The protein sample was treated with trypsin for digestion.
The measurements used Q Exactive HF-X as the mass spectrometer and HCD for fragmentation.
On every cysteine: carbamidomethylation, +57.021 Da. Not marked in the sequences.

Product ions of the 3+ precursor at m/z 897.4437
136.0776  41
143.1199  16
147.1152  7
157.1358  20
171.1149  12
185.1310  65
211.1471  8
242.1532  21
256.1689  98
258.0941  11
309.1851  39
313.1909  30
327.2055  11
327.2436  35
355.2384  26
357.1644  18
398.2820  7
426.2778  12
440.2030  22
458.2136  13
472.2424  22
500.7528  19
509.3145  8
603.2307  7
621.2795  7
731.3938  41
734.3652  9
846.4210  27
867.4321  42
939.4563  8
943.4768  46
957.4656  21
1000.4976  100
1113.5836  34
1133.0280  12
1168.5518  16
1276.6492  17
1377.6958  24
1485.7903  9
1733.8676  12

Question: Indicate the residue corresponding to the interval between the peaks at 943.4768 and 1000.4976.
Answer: Gap: 57.0208 | Match: glycine (G) | Residue mass: 57.0215

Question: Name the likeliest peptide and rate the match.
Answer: IAAVATEDGEPCVTYIGPN[+0.9840]GAGHYVK, 98%

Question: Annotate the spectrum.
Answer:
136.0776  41 imm(Y)
143.1199  16 int(AV-CO)
147.1152  7 y1
157.1358  20 a2
171.1149  12 int(AV)
185.1310  65 b2
211.1471  8 ?
242.1532  21 int(AAV)
256.1689  98 b3
258.0941  11 int(PC)
309.1851  39 ?
313.1909  30 int(AAVA)
327.2055  11 ?
327.2436  35 a4
355.2384  26 b4
357.1644  18 int(PCV)
398.2820  7 a5
426.2778  12 b5
440.2030  22 ?
458.2136  13 int(PCVT)
472.2424  22 y9++
500.7528  19 y10++
509.3145  8 b6-H2O
603.2307  7 ?
621.2795  7 int(PCVTY)
731.3938  41 y7
734.3652  9 int(PCVTYI)
846.4210  27 y8
867.4321  42 y16++
939.4563  8 b10-H2O
943.4768  46 y9
957.4656  21 b10
1000.4976  100 y10
1113.5836  34 y11
1133.0280  12 y21++
1168.5518  16 y22++
1276.6492  17 y12
1377.6958  24 y13
1485.7903  9 ?
1733.8676  12 y16